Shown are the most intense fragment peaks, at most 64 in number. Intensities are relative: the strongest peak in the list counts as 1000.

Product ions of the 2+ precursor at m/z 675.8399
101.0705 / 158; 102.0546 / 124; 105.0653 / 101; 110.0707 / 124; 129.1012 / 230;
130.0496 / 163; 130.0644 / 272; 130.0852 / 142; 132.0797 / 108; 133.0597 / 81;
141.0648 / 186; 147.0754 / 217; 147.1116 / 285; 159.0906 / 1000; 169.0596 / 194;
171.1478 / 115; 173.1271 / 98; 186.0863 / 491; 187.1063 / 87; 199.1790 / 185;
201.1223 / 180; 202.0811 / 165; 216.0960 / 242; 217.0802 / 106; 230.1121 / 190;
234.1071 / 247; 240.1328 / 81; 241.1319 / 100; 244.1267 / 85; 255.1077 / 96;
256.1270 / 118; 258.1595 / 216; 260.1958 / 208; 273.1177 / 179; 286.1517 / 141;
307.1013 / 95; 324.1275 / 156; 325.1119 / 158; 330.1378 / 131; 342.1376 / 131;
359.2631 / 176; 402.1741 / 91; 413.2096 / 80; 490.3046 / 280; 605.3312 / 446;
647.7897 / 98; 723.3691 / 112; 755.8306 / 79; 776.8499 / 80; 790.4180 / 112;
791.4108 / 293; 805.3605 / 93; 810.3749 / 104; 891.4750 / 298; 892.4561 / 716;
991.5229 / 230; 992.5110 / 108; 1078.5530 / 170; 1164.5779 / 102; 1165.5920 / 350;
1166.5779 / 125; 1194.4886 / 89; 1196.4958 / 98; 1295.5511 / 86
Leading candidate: ANSSVTWN(+0.98)MVLK
Posterior probability: 0.99
Modified residues: deamidation on N8; Calculated monoisotopic mass: 1349.6649 Da; Precursor error: +0.2 ppm; Backbone bonds with an ion: 10 of 11; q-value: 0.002
Peaks accounted for: y1 (147.1116), y2 (260.1958), y3 (359.2631), y4 (490.3046), y5 (605.3312), y6 (791.4108), y7 (892.4561), y8 (991.5229), y9 (1078.5530), y10 (1165.5920), b2 (186.0863), b3 (273.1177), y1-H2O (129.1012), y1-NH3 (130.0852), b2-NH3 (169.0596), b3-H2O (255.1077), b4-H2O (342.1376), internal VT-CO (173.1271), internal SV (187.1063), internal VT (201.1223), internal NS (202.0811), imm W (159.0906)

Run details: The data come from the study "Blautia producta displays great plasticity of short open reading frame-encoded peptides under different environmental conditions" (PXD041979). Material from Blautia producta ATCC 27340 = DSM 2950 was analysed. These conditions combined YCFA or BHI medium, different pH values and supplements (yeast extract, short-chain fatty acids or LPS). Full proteomes and low-molecular-weight fractions (after acidic or basic depletion of large proteins) were analysed by bottom-up proteomics, and two conditions were also analysed by top-down proteomics. Experimental condition: strain: DSM 2950; genome: CP039126; material: cells; time: exponential phase; medium: YCFA; extract: low-molecular-weight fraction, basic depletion (ACN/TEAB). Enzymatic digestion was performed using trypsin. The fragments were produced by HCD.